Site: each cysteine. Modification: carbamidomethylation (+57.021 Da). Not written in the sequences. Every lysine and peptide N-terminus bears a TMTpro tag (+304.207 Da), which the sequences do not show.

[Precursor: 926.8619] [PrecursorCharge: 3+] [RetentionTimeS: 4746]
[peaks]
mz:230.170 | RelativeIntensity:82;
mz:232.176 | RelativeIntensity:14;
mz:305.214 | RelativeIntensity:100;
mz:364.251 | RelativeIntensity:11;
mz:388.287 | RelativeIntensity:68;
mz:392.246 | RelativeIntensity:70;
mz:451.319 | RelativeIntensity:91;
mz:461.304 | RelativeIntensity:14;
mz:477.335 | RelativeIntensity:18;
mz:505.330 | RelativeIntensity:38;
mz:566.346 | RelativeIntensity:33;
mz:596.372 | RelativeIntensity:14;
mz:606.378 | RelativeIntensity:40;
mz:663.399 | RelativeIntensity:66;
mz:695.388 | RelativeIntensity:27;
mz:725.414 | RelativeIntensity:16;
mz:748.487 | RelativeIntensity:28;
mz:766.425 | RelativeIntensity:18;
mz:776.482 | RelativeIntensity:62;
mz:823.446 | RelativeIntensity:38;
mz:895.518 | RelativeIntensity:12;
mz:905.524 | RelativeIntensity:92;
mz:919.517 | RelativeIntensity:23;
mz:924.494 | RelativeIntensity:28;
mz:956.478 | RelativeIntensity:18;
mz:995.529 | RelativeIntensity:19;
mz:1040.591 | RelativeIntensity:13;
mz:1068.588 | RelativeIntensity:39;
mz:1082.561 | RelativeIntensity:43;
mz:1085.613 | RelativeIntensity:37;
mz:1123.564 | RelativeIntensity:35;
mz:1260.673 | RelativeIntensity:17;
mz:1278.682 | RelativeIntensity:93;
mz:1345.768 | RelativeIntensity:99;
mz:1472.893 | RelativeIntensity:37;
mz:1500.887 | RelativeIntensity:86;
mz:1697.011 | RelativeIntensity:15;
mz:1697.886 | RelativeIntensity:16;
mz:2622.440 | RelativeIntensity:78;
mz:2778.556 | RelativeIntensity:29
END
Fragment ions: cleaved tag 305.214, a1 364.251, b1 392.246, y1 451.319, a2 477.335, b2 505.330, y2 566.346, internal YK 596.372, b3 606.378, b4 663.399, y3 695.388, internal EYK 725.414, a5 748.487, y4 766.425, b5 776.482, y5 823.446, b6 905.524, y6 924.494, y7 995.529, a7 1040.591, b7 1068.588, y8 1082.561, y10-H2O 1260.673, y10 1278.682, a8 1472.893, b8 1500.887, b10 1697.011, precursor 2778.556
Assignment: SLTGIEYKPVSATGAEDK
Certainty: 0.99
Elemental formula: C105[13C]21H207N23[15N]6O39
Calculated monoisotopic mass: 2777.5633 Da
Share of listed intensity explained: 70%
Bond coverage: 16 of 17
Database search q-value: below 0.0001
Protein: Bifunctional glutamate/proline--tRNA ligase (Eprs1, Q8CGC7)
Residues: 944-961
Species: Mus musculus
Neutral mass: 2777.564 Da
Order not fixed by the main ion series: P9-V10

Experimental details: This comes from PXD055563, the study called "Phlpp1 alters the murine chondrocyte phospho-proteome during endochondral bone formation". Biological source: Mus musculus. The sample: material: chondrocytes; extract: total protein (unenriched); fraction: 09. enzyme=trypsin. Mass spectrometer: Orbitrap Fusion Lumos.